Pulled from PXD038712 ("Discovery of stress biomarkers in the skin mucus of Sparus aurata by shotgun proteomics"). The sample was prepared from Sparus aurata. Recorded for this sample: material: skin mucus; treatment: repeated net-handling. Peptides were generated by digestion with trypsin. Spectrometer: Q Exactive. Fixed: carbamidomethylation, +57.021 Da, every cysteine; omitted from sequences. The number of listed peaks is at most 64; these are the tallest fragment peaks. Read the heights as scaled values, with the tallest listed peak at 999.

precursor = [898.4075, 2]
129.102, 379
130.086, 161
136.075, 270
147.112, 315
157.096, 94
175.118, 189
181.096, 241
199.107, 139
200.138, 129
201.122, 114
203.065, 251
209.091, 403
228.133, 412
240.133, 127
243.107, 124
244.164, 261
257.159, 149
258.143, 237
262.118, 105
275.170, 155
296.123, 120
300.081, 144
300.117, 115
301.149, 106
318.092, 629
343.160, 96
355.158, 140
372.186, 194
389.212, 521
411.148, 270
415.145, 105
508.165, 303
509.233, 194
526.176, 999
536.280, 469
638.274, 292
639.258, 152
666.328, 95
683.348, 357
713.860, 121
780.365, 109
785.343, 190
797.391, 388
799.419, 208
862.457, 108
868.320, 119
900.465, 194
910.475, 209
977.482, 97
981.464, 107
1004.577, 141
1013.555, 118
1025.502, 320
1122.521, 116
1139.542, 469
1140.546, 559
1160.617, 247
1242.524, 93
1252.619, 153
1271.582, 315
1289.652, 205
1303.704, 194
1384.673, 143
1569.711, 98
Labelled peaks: 147.11 = y1 +K, 275.17 = y2 +Q, 389.21 = y3 +N, 536.28 = y4 +F, 683.35 = y5 +F, 797.39 = y6 +N, 910.48 = y7 +L, 1025.50 = y8 +D, 1139.54 = y9 +N, 1252.62 = y10 +L, 1569.71 = y13 +SDD, 129.10 = y1-18, 130.09 = y1-17, 257.16 = y2-18, 258.14 = y2-17, 372.19 = y3-17, 666.33 = y5-17, 780.37 = y6-17, 1122.52 = y9-17, 209.09 = b2-18, 296.12 = b3-18, 411.15 = b4-18, 526.18 = b5-18, 639.26 = b6-18, 868.32 = b8-18, 1242.52 = b11-18, 199.11 = a2, 200.14 = int. LN-28, 203.07 = int. SD, 228.13 = int. LN, 243.11 = int. NQ, 262.12 = int. NF, 300.08 = int. SDD-18, 300.12 = int. PSD, 318.09 = int. SDD, 343.16 = int. DLN, 415.15 = int. PSDD, 1140.55 = y9 iso1
Ranking: {"EPSDDLNDLNFFNQK": "near certain, 99%"}
Elemental formula: C78H114N20O29 | Theoretical neutral mass: 1794.8061 Da | Intensity explained: 68% | Bonds covered: 11 of 14 | Taxon: Sparus aurata | Precursor neutral mass: 1794.800 Da | Residues whose order the peaks leave open: E1-P2, S3-D5